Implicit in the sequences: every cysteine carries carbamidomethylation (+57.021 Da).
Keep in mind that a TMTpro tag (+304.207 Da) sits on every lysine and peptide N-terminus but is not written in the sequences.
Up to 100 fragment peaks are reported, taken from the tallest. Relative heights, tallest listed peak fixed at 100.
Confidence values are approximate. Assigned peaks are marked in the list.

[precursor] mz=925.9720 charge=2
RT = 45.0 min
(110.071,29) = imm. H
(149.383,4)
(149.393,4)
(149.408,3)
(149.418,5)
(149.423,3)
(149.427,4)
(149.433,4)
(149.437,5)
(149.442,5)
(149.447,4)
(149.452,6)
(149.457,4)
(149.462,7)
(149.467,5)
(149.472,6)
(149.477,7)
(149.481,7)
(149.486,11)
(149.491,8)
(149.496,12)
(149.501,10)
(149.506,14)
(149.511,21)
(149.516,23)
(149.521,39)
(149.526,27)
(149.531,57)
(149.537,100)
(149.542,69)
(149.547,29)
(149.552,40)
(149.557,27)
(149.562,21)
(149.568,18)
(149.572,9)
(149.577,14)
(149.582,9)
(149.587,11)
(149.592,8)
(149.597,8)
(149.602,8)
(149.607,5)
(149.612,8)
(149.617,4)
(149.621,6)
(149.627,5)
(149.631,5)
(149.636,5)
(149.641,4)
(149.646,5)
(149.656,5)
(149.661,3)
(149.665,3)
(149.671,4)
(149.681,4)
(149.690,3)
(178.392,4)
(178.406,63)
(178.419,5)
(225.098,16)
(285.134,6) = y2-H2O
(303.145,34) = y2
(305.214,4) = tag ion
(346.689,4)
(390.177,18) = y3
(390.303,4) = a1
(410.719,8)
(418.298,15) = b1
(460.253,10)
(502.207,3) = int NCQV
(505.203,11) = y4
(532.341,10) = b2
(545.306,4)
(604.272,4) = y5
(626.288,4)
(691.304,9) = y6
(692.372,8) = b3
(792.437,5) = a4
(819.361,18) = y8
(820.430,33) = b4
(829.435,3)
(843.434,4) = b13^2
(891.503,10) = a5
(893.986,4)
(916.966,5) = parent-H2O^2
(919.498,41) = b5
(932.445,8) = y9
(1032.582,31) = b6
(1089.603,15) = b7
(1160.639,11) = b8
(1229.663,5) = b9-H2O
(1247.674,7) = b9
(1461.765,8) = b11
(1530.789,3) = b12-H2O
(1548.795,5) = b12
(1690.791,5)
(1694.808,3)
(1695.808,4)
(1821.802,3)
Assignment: LNCQVIGASVDSHF [high, 99%]
PTMs: only the fixed ones
Formula: C74[13C]7H128N20[15N]2O25S
Precursor mass error: -1.2 ppm
Bond coverage: 13 of 13
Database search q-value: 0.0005
Source protein: Peroxiredoxin-1 (PRDX1, Q06830)
Location: 69-82
Residues the ladder does not order: none

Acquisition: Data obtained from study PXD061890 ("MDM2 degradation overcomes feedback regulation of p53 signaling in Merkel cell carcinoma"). In terms of species, the sample is from Homo sapiens. Peptides were produced with trypsin as the protease. The spectra come from Orbitrap Fusion Lumos, and fragmentation was by HCD.